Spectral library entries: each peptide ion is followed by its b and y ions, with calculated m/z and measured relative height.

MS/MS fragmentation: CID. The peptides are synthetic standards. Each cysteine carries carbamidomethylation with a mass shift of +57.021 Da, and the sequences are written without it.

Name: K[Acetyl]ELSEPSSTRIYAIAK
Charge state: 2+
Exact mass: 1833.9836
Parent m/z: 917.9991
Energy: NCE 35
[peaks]
300.155/110 <b2>
331.234/40 <y3>
402.271/60 <y4>
413.239/200 <b3>
500.271/40 <b4>
501.243/10 <b9++>
565.334/60 <y5>
579.293/20 <b10++>
603.846/40 <y11++>
629.314/90 <b5>
635.836/20 <b11++>
668.367/30 <y12++>
678.419/30 <y6>
711.883/40 <y13++>
717.367/40 <b12++>
726.367/10 <b6>
752.886/200 <b13++>
768.425/420 <y14++>
809.428/80 <b14++>
813.399/20 <b7>
832.946/30 <y15++>
834.520/30 <y7>
844.946/70 <b15++>
900.431/270 <b8>
935.567/40 <y8>
1022.599/50 <y9>
1109.631/30 <y10>
1157.580/50 <b10>
1206.684/1000 <y11>
1270.664/80 <b11>
1335.727/110 <y12>
1422.759/140 <y13>
1433.727/100 <b12>
1504.764/120 <b13>
1535.843/70 <y14>
1617.848/210 <b14>
1688.885/80 <b15>

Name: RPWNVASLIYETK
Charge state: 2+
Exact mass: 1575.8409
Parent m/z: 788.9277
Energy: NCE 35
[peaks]
248.160/167 <y2>
254.161/24 <b2>
377.203/60 <y3>
406.214/24 <b7++>
440.240/24 <b3>
462.755/71 <y8++>
519.298/83 <b9++>
540.266/333 <y4>
554.283/36 <b4>
600.830/83 <b10++>
653.350/179 <y5>
665.351/60 <b11++>
715.875/36 <b12++>
724.389/131 <b6>
766.435/83 <y6>
811.421/107 <b7>
853.467/60 <y7>
924.504/488 <y8>
1023.572/24 <y9>
1037.589/1000 <b9>
1137.615/24 <y10>
1200.652/381 <b10>
1323.694/24 <y11>
1329.695/762 <b11>
1420.747/71 <y12>
1430.743/190 <b12>

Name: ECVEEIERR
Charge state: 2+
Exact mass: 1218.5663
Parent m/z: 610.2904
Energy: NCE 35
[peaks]
175.119/110 <y1>
287.177/60 <y4++>
290.081/80 <b2>
331.220/800 <y2>
351.698/230 <y5++>
389.149/50 <b3>
416.220/20 <y6++>
460.263/60 <y3>
465.754/90 <y7++>
518.192/60 <b4>
523.235/10 <b8++>
545.769/1000 <y8++>
573.347/190 <y4>
647.234/100 <b5>
702.389/150 <y5>
760.318/90 <b6>
831.432/40 <y6>
889.361/220 <b7>
930.500/40 <y7>
1045.462/280 <b8>

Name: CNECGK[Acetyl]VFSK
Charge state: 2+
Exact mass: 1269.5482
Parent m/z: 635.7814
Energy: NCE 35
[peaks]
234.145/260 <y2>
275.081/270 <b2>
381.213/1000 <y3>
404.123/400 <b3>
434.223/50 <y7++>
445.678/20 <b7++>
480.282/670 <y4>
498.745/120 <y8++>
519.213/20 <b8++>
555.766/70 <y9++>
562.729/280 <b9++>
564.154/220 <b4>
621.176/80 <b5>
650.387/120 <y5>
707.409/750 <y6>
791.281/170 <b6>
867.439/940 <y7>
890.349/390 <b7>
996.482/720 <y8>
1037.418/230 <b8>
1110.525/40 <y9>
1124.450/250 <b9>

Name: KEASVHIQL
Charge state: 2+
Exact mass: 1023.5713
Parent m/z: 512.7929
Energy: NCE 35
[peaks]
208.611/20 <b4++>
258.145/30 <b2>
260.160/130 <y2>
326.674/40 <b6++>
329.182/20 <b3>
373.245/110 <y3>
383.216/70 <b7++>
384.224/10 <y7++>
416.214/20 <b4>
447.246/1000 <b8++>
448.745/10 <y8++>
609.372/20 <y5>
652.341/250 <b6>
696.404/40 <y6>
765.425/440 <b7>
767.441/170 <y7>
893.484/20 <b8>
896.484/310 <y8>

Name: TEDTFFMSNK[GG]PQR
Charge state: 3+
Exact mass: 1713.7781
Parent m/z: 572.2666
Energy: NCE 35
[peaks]
175.119/20 <y1>
200.619/10 <y3++>
231.098/180 <b2>
321.688/20 <y4++>
346.124/50 <b3>
378.709/20 <y5++>
400.230/310 <y3>
422.225/80 <y6++>
447.172/30 <b4>
487.745/60 <y7++>
561.280/210 <y8++>
594.241/30 <b5>
634.814/80 <y9++>
642.368/50 <y4>
658.285/50 <b10++>
685.338/170 <y10++>
741.309/30 <b6>
742.851/1000 <y11++>
756.411/40 <y5>
770.840/20 <b12++>
807.372/100 <y12++>
843.443/60 <y6>
872.349/20 <b7>
974.484/20 <y7>